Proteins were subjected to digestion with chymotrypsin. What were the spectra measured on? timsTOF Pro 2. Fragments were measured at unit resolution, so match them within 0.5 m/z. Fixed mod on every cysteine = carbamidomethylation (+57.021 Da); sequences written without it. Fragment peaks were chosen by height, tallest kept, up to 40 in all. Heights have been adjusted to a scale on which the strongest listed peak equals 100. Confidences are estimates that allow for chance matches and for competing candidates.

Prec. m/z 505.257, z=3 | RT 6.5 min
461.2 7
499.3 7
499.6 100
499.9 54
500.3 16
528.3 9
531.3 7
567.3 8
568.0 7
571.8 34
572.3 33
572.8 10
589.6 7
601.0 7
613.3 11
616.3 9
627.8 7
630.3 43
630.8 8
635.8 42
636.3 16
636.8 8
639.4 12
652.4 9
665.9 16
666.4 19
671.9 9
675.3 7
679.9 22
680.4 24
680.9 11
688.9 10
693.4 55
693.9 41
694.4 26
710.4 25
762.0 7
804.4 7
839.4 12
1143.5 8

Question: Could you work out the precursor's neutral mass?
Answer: 1512.749 Da. Working: subtract the proton mass 1.00728 from the m/z, then multiply by 3.

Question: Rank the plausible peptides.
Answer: KDKSSEEAVREVH
Estimated confidence: almost certain, 99%

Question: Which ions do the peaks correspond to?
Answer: 499.6 precursor-H2O+++, 528.3 y9++ or b5-H2O, 571.8 y10++, 630.3 b11++, 635.8 y11++, 639.4 y5, 675.3 b6, 679.9 b12++, 693.4 y12++, 710.4 y6, 804.4 b7, 839.4 y7

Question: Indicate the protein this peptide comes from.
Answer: Tubulin polymerization-promoting protein (TPPP, O94811), residues 129 to 141.

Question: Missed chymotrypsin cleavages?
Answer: No site was missed.

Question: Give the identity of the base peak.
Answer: m/z 499.6 is due to precursor-H2O+++, that is, the whole peptide after loss of water.